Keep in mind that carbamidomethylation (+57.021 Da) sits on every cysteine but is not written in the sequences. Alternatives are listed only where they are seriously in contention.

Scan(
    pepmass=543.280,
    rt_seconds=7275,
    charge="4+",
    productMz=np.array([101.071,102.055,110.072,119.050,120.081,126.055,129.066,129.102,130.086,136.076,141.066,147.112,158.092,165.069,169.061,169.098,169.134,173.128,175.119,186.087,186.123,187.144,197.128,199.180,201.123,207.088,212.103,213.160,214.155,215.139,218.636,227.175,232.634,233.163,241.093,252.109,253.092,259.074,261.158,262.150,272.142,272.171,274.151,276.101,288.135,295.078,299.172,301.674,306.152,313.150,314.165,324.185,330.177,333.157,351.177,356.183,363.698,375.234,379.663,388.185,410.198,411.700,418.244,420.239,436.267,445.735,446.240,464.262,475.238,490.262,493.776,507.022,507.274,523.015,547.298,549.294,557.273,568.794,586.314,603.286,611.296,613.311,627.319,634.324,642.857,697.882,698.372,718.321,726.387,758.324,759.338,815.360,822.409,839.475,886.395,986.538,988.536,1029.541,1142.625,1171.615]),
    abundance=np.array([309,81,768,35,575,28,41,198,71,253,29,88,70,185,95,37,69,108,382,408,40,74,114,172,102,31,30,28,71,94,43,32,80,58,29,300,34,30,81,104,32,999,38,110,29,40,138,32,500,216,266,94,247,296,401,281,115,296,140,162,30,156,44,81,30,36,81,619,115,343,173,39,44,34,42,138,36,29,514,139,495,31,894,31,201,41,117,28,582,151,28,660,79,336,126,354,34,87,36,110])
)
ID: HNVLM(ox)M(ox)QLGQFLVHDISR
Estimated probability: 0.90
Chemical formula: C94H152N28O27S2; Cleavages seen: 15 of 17; Neutral mass: 2169.091 Da
Interpreted peaks:
mz,ion
101.07,imm(Q)
110.07,imm(H)
120.08,imm(F)
158.09,y1-17
173.13,internal-IS-28
175.12,y1
186.09,internal-GQ
201.12,internal-IS
213.16,internal-VL
232.63,b4^2
233.16,internal-FL-28
252.11,b2
253.09,internal-HD
261.16,internal-FL
262.15,y2
276.10,internal-M(ox)Q
295.08,internal-M(ox)M(ox)
299.17,internal-QLG
306.15,b5^2
314.17,y5^2
333.16,internal-GQF
351.18,b3
363.70,y6^2
375.23,y3
420.24,y7^2
436.27,a4
446.24,internal-LGQF
464.26,b4
490.26,y4
493.78,y8^2
547.30,b5-64
549.29,y9-17^2
586.31,y10^2
611.30,b5
627.32,y5
642.86,y11^2
697.88,y12-18^2
698.37,y12-17^2
726.39,y6
758.32,b6
839.48,y7
886.40,b7
986.54,y8
1171.62,y10

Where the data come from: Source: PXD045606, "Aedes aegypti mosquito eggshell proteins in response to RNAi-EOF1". Sample species: Aedes aegypti aegypti. Sample details: material: eggshell from mature ovarian follicles; extract: 6 M guanidine hydrochloride extraction, gel band; time: 4 days after blood meal. Proteins were subjected to digestion with trypsin. Measurements were performed with Q Exactive Plus as the instrument.